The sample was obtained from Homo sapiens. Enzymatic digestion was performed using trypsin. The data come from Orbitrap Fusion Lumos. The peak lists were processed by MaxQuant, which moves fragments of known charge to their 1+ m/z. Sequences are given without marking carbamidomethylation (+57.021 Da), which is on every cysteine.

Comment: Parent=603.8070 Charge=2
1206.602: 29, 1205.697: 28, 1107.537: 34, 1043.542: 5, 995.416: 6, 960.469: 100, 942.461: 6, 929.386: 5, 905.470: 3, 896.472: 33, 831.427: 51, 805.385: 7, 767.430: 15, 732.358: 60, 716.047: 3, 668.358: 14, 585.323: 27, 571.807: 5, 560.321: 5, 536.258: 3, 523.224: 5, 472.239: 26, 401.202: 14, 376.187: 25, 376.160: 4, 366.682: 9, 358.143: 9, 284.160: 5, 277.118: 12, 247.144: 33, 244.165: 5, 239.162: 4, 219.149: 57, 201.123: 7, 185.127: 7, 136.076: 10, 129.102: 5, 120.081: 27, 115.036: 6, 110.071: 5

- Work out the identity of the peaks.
  120.081 imm F | 185.127 y1 | 219.149 a2 | 247.144 b2 | 277.118 internal FE | 284.160 y5-18^2 | 366.682 y6^2 | 376.187 b3 | 401.202 y3 | 472.239 y4 | 523.224 internal FEVM(+15.99) | 571.807 parent-64^2 | 585.323 y5 | 668.358 y6-64 | 732.358 y6 | 767.430 y7-64 | 831.427 y7 | 896.472 y8-64 | 942.461 y8-18 | 960.469 y8 | 1043.542 y9-64 | 1107.537 y9 | 1206.602 parent

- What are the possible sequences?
  VFEVM(+15.99)LATDR(+10.01)
Estimated probability: 99%

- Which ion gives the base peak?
  What appears at m/z 960.469 is y8, namely the last 8 residues (EVMLATDR), charge 1+.

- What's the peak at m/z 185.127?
  The ion y1 accounts for m/z 185.127: the last residue (R), charge 1+.

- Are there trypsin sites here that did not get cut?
  No, none.

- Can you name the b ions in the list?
  b2 and b3.